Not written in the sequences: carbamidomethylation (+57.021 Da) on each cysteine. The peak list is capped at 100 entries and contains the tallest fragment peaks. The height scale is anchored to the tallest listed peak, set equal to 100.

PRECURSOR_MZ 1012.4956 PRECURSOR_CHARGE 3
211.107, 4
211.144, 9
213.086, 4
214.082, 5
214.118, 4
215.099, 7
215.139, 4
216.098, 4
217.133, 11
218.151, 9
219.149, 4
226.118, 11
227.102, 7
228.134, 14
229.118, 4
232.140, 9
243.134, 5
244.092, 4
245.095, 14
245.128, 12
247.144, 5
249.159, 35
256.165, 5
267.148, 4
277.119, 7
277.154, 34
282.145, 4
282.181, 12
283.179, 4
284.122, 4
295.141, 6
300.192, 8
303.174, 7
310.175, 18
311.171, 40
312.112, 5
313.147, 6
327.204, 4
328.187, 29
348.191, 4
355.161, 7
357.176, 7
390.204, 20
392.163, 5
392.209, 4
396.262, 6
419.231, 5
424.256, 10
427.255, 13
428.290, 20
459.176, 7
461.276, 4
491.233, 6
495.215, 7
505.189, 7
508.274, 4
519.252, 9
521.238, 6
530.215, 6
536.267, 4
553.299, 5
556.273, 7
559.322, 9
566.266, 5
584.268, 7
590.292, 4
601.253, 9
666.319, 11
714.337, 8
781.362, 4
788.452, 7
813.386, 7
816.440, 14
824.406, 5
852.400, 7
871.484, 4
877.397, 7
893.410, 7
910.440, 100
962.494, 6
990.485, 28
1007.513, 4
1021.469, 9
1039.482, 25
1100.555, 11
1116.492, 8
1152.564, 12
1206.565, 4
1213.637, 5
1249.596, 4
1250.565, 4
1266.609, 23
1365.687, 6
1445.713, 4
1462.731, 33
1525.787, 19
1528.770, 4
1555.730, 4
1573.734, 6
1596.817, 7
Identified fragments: -
Top candidate: unknown

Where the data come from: The sample was digested using trypsin. Ion dissociation was performed by HCD.